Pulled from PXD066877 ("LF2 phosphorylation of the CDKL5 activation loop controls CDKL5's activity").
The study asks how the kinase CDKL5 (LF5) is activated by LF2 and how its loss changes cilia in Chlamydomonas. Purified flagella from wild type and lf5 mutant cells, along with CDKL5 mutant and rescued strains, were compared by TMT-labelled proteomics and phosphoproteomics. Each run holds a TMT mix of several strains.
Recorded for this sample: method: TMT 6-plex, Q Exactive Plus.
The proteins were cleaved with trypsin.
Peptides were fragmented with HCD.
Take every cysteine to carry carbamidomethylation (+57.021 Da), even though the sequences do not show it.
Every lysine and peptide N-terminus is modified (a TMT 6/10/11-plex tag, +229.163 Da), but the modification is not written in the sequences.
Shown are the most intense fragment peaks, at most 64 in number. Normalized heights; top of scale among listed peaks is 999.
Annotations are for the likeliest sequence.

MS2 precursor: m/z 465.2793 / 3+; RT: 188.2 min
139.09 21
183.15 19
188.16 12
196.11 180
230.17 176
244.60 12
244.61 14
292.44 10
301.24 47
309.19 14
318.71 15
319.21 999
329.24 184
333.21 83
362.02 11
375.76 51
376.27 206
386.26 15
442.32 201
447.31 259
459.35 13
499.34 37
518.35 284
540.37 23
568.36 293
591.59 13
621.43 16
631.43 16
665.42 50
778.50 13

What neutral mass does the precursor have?
By the relation M = (m/z − 1.00728) × 3, M is 1392.816 Da.

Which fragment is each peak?
tag ion (230.17), a1 (301.24), b1 (329.24), y1 (376.27), b2 (442.32), y2 (447.31), b3 (499.34), y3 (518.35), b4-H3PO4 (568.36), y4 (631.43), b5-H3PO4 (665.42), b6-H3PO4 (778.50)

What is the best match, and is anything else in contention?
VLGS[+79.9663]PLAAK
How sure: very high, 99%

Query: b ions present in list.
b1, b2 and b3.

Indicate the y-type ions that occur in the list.
y1, y2, y3 and y4.